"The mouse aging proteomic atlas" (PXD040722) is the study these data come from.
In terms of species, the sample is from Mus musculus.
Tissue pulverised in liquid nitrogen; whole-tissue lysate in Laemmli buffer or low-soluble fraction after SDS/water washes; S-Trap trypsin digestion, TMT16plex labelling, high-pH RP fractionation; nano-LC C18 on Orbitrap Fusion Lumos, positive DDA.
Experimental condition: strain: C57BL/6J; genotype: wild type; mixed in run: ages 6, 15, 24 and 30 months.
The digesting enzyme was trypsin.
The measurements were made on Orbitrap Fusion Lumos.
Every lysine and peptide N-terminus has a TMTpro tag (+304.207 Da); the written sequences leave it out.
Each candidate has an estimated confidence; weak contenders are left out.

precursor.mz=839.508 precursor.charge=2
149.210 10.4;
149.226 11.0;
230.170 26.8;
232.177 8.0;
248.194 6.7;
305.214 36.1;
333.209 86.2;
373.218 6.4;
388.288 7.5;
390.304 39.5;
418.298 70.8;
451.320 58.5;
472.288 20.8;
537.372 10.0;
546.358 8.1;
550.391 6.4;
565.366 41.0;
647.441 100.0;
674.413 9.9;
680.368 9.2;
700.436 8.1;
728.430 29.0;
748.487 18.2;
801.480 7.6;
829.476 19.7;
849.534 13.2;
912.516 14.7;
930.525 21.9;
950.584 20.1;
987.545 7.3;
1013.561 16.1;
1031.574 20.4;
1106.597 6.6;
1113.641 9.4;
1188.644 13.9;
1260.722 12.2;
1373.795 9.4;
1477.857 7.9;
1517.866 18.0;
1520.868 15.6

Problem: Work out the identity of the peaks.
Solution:
m/z 451.320: y1 +K
m/z 550.391: y2 +V
m/z 647.441: y3 +P
m/z 748.487: y4 +T
m/z 849.534: y5 +T
m/z 950.584: y6 +T
m/z 1113.641: y7 +Y
m/z 1260.722: y8 +F
m/z 418.298: b1 +I
m/z 565.366: b2 +F
m/z 728.430: b3 +Y
m/z 829.476: b4 +T
m/z 930.525: b5 +T
m/z 1031.574: b6 +T
m/z 912.516: b5-18
m/z 1013.561: b6-18
m/z 390.304: a1
m/z 537.372: a2
m/z 700.436: a3
m/z 801.480: a4
m/z 305.214: tag ion

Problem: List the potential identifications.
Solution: IFYTTTPVK, 99%

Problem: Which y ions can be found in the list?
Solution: y1, y2, y3, y4, y5, y6, y7 and y8.